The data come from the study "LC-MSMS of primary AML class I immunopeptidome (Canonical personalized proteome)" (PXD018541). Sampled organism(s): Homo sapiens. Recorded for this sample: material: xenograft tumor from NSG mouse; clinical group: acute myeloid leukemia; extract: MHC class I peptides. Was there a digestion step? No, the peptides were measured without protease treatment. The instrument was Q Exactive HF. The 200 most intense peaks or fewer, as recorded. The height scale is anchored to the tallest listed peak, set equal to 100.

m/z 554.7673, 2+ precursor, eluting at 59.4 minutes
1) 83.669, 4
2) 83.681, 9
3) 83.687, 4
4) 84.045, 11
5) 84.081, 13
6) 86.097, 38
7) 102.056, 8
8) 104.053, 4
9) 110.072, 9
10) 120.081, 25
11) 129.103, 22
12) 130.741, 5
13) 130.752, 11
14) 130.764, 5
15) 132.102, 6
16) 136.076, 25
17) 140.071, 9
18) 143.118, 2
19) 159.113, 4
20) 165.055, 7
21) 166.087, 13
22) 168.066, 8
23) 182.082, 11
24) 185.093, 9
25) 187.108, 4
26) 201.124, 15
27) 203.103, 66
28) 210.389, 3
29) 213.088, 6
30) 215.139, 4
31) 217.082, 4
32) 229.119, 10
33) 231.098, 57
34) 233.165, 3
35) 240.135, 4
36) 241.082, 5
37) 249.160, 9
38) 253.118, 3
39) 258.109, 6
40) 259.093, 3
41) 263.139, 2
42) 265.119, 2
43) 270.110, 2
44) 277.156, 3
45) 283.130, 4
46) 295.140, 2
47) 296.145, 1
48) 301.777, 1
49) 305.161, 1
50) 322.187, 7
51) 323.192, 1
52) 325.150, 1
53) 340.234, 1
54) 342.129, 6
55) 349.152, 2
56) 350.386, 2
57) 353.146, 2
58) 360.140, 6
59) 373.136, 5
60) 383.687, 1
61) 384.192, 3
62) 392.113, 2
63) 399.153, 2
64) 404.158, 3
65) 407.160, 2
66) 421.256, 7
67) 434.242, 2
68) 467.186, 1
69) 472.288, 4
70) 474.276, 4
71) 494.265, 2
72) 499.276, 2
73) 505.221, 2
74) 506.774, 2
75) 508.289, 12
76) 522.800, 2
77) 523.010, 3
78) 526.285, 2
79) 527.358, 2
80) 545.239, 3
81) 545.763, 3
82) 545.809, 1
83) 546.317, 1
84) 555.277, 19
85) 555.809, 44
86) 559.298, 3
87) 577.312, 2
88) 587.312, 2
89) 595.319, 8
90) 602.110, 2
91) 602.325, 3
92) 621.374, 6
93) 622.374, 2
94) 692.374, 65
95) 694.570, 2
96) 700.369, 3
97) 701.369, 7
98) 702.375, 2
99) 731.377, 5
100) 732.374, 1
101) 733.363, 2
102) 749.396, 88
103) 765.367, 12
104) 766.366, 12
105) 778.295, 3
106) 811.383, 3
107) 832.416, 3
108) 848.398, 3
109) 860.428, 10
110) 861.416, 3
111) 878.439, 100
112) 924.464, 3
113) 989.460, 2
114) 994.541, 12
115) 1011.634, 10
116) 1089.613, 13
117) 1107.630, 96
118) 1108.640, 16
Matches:
1) TEEGPSSVRF - 0.99
Formula: C47H73N13O18
Mass error: +0.4 ppm
Intensity explained: 46%
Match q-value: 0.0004
From protein: NHL repeat-containing protein 3 (NHLRC3, Q5JS37)
Protein's organism: Homo sapiens
Stretches of unproven order: T1-E2
Labelled peaks: 84.045 [imm. E-H2O] | 102.056 [imm. E] | 120.081 [imm. F] | 159.113 [SV-CO internal] | 166.087 [y1] | 185.093 [PS internal] | 187.108 [SV internal] | 203.103 [a2] | 213.088 [b2-H2O] | 231.098 [b2] | 241.082 [EE-H2O internal] | 259.093 [EE internal] | 305.161 [y2-NH3] | 322.187 [y2] | 323.192 [y2 iso1] | 342.129 [b3-H2O] | 360.140 [b3] | 399.153 [b4-H2O] | 421.256 [y3] | 508.289 [y4] | 545.763 [parent-H2O^2] | 577.312 [y5-H2O] | 595.319 [y5] | 692.374 [y6] | 749.396 [y7] | 860.428 [y8-H2O] | 861.416 [y8-NH3] | 878.439 [y8]